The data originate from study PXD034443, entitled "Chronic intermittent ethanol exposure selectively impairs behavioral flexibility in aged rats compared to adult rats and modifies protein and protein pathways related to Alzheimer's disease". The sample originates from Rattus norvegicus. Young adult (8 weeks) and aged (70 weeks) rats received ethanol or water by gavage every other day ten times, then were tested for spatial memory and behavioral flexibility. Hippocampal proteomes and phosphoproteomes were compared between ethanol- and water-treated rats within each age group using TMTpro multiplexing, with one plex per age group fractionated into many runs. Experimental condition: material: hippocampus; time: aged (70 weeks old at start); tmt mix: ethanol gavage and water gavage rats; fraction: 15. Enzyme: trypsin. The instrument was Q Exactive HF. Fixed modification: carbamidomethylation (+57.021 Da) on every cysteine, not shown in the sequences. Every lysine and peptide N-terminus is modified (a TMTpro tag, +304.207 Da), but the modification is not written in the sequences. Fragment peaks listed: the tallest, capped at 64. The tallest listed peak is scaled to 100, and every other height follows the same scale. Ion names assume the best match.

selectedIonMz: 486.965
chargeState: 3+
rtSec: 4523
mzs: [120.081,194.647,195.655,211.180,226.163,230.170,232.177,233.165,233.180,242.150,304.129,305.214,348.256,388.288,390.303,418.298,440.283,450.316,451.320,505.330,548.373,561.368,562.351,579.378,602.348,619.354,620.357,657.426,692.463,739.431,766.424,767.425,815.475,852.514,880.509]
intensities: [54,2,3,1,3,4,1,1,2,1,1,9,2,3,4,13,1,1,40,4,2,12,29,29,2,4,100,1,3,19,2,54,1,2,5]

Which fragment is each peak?
b3 at 620.357, b4 at 767.425, Imm-F at 120.081, y1 at 451.320, y2 at 579.378, y2-NH3 at 562.351, a4 at 739.431, b1 at 418.298, y2-H2O at 561.368, tag ion at 305.214, b5 at 880.509, b2 at 505.330, a1 at 390.303, y3 at 692.463, y1(2+) at 226.163, a5 at 852.514, b3-H2O at 602.348, internal-LQ at 242.150

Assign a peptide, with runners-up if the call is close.
ISDFLQK
Certainty: 99%